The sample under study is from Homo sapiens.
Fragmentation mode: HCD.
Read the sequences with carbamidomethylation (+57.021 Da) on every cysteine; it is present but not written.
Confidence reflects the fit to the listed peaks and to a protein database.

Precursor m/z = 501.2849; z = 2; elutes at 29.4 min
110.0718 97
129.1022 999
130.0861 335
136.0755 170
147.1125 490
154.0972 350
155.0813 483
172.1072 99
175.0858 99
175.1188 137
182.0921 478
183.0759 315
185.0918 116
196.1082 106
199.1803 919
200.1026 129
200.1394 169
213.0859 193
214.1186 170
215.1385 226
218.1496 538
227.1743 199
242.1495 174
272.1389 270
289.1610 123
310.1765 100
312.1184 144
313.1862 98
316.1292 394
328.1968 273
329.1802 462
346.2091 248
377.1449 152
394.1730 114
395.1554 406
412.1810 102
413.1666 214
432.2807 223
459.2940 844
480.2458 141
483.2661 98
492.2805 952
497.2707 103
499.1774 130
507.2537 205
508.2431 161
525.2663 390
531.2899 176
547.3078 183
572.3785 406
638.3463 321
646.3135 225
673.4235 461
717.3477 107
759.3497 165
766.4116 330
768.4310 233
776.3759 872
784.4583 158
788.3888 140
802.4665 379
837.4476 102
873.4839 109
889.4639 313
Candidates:
1. QAETLLQAK, secure
Modifications: none
Calculated mass: 1000.5553 Da
Explained intensity: 61%
Protein match: Tyrosine-protein phosphatase non-receptor type 6 (PTPN6, P29350)
Protein positions: 119-127
Precursor neutral mass: 1000.555 Da
Residues whose order the peaks leave open: Q1-A2
Annotated peaks: y1 at 147.1125; y2 at 218.1496; y3 at 346.2091; y4 at 459.2940; y5 at 572.3785; y6 at 673.4235; y7 at 802.4665; b2 at 200.1026; y1-H2O at 129.1022; y1-NH3 at 130.0861; y2-H2O at 200.1394; y3-H2O at 328.1968; y3-NH3 at 329.1802; y7-H2O at 784.4583; b2-H2O at 182.0921; b2-NH3 at 183.0759; b3-NH3 at 312.1184; b4-H2O at 412.1810; b4-NH3 at 413.1666; b5-H2O at 525.2663; b6-H2O at 638.3463; b7-H2O at 766.4116; b8-H2O at 837.4476; a2 at 172.1072; parent-H2O^2+ at 492.2805; internal-LL-CO at 199.1803; internal-TL at 215.1385; internal-LL at 227.1743; internal-LQ at 242.1495; internal-LQA at 313.1862